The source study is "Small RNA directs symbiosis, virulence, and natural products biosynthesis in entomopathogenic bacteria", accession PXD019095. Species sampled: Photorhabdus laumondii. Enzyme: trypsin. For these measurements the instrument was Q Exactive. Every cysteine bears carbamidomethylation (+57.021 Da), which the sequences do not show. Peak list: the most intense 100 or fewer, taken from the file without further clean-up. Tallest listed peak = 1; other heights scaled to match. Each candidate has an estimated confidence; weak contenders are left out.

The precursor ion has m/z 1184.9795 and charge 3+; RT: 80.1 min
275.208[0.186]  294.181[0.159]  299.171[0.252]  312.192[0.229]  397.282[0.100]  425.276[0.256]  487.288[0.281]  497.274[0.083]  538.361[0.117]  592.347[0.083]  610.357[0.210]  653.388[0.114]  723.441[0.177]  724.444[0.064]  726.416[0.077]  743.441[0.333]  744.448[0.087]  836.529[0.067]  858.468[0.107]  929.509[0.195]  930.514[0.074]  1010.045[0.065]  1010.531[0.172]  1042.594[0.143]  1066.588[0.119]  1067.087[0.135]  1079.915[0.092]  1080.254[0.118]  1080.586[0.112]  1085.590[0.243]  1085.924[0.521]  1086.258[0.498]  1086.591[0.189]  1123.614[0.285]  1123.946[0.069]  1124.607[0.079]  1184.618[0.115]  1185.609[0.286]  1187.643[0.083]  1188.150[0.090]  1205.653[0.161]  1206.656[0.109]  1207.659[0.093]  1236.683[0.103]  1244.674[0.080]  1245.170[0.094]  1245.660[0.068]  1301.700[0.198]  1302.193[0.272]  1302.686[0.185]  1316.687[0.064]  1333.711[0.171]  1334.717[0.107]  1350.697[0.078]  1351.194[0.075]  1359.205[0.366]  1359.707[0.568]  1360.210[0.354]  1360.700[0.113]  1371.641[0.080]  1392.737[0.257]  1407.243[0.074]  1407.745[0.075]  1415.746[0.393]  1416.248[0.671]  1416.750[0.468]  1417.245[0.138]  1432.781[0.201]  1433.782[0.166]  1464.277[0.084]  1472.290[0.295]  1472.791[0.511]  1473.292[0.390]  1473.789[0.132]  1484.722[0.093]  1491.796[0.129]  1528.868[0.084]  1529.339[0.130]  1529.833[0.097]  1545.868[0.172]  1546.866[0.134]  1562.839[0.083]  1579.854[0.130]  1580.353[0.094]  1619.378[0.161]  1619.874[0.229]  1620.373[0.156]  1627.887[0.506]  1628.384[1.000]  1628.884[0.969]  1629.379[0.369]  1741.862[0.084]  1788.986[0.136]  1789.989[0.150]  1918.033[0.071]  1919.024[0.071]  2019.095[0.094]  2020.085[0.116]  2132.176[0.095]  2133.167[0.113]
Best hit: GQIPTLLLDNNEILTEGSVIVQYIADQKPDKK
Assignment confidence: 0.99
Formula: C158H262N40O52; Theoretical neutral mass: 3551.9087 Da; Precursor error: +2.2 ppm; Explained intensity: 84%; Backbone bonds with an ion: 22 of 31; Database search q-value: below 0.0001; Order taken from the database: G1-I3, P4-T5, E12-I13, G17-V19, Q27-K28, P29-D30
Fragment assignments: {"275.21": "y_2", "294.18": "int IPT-H2O", "299.17": "b_3", "312.19": "int IPT", "425.28": "int IPTL", "487.29": "y_4", "497.27": "b_5", "538.36": "int PTLLL", "592.35": "b_6-H2O", "610.36": "b_6", "653.39": "int PTLLLD", "723.44": "b_7", "724.44": "b_7 iso1", "726.42": "y_6-NH3", "743.44": "y_6", "744.45": "y_6 iso1", "836.53": "b_8", "858.47": "y_7", "929.51": "y_8", "930.51": "y_8 iso1", "1010.05": "y_18 2+", "1042.59": "y_9", "1066.59": "y_19 2+", "1067.09": "y_19 2+ iso1", "1085.59": "y_29 3+", "1085.92": "y_29 3+ iso1", "1086.26": "y_29 3+ iso2", "1086.59": "y_29 3+ iso3", "1187.64": "y_21 2+", "1188.15": "y_21 2+ iso1", "1205.65": "y_10", "1206.66": "y_10 iso1", "1207.66": "y_10 iso2", "1244.67": "y_22 2+", "1245.17": "y_22 2+ iso1", "1245.66": "y_22 2+ iso2", "1301.70": "y_23 2+", "1302.19": "y_23 2+ iso1", "1302.69": "y_23 2+ iso2", "1316.69": "y_11-NH3", "1333.71": "y_11", "1334.72": "y_11 iso1", "1350.70": "y_24-NH3 2+", "1351.19": "y_24-NH3 2+ iso1", "1359.21": "y_24 2+", "1359.71": "y_24 2+ iso1", "1360.21": "y_24 2+ iso2", "1360.70": "y_24 2+ iso3", "1415.75": "y_25 2+", "1416.25": "y_25 2+ iso1", "1416.75": "y_25 2+ iso2", "1417.25": "y_25 2+ iso3", "1432.78": "y_12", "1433.78": "y_12 iso1", "1472.29": "y_26 2+", "1472.79": "y_26 2+ iso1", "1473.29": "y_26 2+ iso2", "1473.79": "y_26 2+ iso3", "1545.87": "y_13", "1546.87": "y_13 iso1", "1619.38": "y_29-NH3 2+", "1619.87": "y_29-NH3 2+ iso1", "1620.37": "y_29-NH3 2+ iso2", "1627.89": "y_29 2+", "1628.38": "y_29 2+ iso1", "1628.88": "y_29 2+ iso2", "1629.38": "y_29 2+ iso3", "1788.99": "y_16", "1789.99": "y_16 iso1", "1918.03": "y_17", "1919.02": "y_17 iso1", "2019.10": "y_18", "2020.09": "y_18 iso1", "2132.18": "y_19", "2133.17": "y_19 iso1"}